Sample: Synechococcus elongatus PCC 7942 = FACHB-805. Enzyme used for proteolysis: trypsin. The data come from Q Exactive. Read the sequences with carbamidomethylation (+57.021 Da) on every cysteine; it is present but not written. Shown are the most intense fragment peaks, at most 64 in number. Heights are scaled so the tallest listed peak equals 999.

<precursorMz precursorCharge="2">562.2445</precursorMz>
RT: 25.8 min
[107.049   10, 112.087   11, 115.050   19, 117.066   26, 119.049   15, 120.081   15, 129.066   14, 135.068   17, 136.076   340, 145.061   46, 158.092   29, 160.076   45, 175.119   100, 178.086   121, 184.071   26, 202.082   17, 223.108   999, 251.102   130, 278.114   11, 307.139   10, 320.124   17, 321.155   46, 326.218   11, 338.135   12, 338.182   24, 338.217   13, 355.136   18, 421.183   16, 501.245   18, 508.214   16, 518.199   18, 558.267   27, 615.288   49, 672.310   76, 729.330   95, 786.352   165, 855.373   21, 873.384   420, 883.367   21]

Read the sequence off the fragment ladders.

Given a precursor m/z of 562.2445 and a charge of 2+, the neutral mass equals 1122.474 Da.

y ions: C-terminus first, starting mass water plus a proton (19.018):
y1 175.119: +156.101 = R
y2 338.182: +163.063 = Y
y3 501.245: +163.063 = Y
y4 558.267: +57.022 = G
y5 615.288: +57.021 = G
y6 672.310: +57.022 = G
y7 729.330: +57.020 = G
y8 786.352: +57.022 = G
y9 873.384: +87.032 = S
Step from the last y ion to MH+: 250.10 = a gap that could be S + Y

b series (read from the N-terminus; start 1.007, a proton):
b2 251.102: +250.095 = a gap that could be S + Y
b3 338.135: +87.033 = S

From these steps alone: [250.095 Da]SGGGGGYYR.

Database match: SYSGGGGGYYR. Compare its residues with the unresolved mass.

The gap of 250.095 is SY, calculated 250.095.
Its calculated mass is 1122.473 Da, and the precursor gives 1122.474.

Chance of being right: 99%
Annotated peaks: 223.108 a2, 873.384 y9, 136.076 imm(Y), 786.352 y8, 251.102 b2, 175.119 y1, 729.330 y7, 672.310 y6, 615.288 y5, 321.155 y2-17, 145.061 internal SG, 158.092 y1-17, 558.267 y4, 117.066 internal SG-28, 184.071 internal SGG-18, 338.182 y2, 855.373 y9-18, 115.050 internal GG, 501.245 y3, 202.082 internal SGG, 320.124 b3-18, 338.135 b3, 112.087 imm(R-17), 278.114 internal GGY